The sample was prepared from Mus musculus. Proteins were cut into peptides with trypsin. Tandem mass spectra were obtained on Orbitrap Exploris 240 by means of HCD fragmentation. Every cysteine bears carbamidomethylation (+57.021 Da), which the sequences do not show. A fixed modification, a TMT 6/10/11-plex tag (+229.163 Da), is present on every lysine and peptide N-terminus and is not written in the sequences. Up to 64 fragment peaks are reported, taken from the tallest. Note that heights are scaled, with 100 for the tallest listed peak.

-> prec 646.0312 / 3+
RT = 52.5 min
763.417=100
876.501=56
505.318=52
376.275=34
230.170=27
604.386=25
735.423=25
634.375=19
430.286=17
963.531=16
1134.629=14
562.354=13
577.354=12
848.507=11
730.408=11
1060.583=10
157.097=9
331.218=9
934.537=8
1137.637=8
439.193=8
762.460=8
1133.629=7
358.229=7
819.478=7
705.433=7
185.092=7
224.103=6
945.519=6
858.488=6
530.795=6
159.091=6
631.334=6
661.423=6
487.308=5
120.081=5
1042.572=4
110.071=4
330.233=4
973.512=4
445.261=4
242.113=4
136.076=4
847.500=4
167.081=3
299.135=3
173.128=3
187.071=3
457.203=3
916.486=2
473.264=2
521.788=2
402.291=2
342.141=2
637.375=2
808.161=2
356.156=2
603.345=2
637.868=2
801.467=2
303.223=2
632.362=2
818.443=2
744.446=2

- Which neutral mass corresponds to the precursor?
  1935.072 Da, found by subtracting 1.00728 from the m/z and multiplying the difference by 3.

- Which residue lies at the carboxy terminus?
  Lysine (K)

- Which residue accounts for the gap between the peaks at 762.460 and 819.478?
  Subtraction gives 57.018, which matches the residue mass of glycine (G) (57.021).

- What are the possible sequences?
  TVFGELPSGGGTVEK
Probability correct: 99%

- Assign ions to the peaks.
  F immonium at 120.081 | int PS-CO at 157.097 | int PS-H2O at 167.081 | int PS at 185.092 | int GE at 187.071 | int PSG-H2O at 224.103 | tag ion at 230.170 | int PSG at 242.113 | int PSGG at 299.135 | a1+ at 303.223 | b1+ at 331.218 | int PSGGG at 356.156 | y1+ at 376.275 | a2+ at 402.291 | b2+ at 430.286 | int PSGGGT at 457.203 | y8-H2O++ at 473.264 | y2-H2O+ at 487.308 | y2+ at 505.318 | y9-H2O++ at 521.788 | y9++ at 530.795 | b3+ at 577.354 | y3+ at 604.386 | b4+ at 634.375 | y4+ at 705.433 | a5+ at 735.423 | y5-H2O+ at 744.446 | y5+ at 762.460 | b5+ at 763.417 | y6-H2O+ at 801.467 | y6+ at 819.478 | a6+ at 848.507 | b6-H2O+ at 858.488 | b6+ at 876.501 | y8-H2O+ at 945.519 | y8+ at 963.531 | b8-H2O+ at 1042.572 | b8+ at 1060.583

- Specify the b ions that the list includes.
  b1, b2, b3, b4, b5, b6 and b8.

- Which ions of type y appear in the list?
  y1, y2, y3, y4, y5, y6, y8 and y9.